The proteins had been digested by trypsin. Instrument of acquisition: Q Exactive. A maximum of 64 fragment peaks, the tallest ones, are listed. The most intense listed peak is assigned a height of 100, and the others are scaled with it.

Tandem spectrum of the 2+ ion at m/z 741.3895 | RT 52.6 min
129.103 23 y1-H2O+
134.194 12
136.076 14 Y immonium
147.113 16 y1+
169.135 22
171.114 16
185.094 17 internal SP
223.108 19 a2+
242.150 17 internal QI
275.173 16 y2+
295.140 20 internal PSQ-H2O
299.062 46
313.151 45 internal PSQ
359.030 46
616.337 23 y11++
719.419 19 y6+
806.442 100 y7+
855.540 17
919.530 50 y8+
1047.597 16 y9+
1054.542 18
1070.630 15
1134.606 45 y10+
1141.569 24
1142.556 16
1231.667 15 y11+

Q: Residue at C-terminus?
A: K = lysine.

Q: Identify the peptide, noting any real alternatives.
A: YSPSQISAM(ox)ILQK [0.99]

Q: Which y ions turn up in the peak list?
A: y1, y2, y6, y7, y8, y9, y10 and y11.

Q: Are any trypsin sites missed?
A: Zero.